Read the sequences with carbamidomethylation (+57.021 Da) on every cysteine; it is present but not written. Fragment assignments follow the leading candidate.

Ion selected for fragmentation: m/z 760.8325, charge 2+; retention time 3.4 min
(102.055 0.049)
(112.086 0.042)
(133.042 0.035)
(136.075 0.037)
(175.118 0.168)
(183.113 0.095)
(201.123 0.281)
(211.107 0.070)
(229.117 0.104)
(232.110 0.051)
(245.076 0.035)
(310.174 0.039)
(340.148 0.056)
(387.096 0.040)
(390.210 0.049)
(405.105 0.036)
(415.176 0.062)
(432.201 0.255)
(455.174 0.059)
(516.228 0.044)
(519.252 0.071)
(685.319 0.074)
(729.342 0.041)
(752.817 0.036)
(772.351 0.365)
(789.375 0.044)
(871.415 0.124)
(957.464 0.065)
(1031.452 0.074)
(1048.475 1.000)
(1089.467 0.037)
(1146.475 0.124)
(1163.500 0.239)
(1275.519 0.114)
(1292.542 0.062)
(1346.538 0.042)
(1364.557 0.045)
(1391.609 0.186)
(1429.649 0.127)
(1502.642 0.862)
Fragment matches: 175.12 (y1), 432.20 (y3), 789.38 (y6), 1048.48 (y8), 1163.50 (y9), 1292.54 (y10), 1391.61 (y11), 229.12 (b2), 1089.47 (b9), 1346.54 (b11), 415.18 (y3-17), 685.32 (y5-17), 772.35 (y6-17), 871.42 (y7-17), 1031.45 (y8-17), 516.23 (y8-17^2), 1146.48 (y9-17), 1275.52 (y10-17), 211.11 (b2-18), 340.15 (b3-18), 455.17 (b4-18), 102.06 (a1), 201.12 (a2), 245.08 (internal ED), 387.10 (internal EDC-18), 405.11 (internal EDC), 112.09 (imm R-17), 133.04 (imm C(cam))
Likeliest peptide: EVEDCVSNRPCR (confidence 0.99)
Modifications: only the fixed ones
Chemical formula: C58H97N21O23S2
Monoisotopic mass: 1519.6508 Da
Intensity explained: 72%
Cleavages seen: 7 of 11
Order not fixed by the main ion series: C5-V6, S7-R9, P10-C11

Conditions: Digested with trypsin. The instrument used was Orbitrap Fusion Lumos.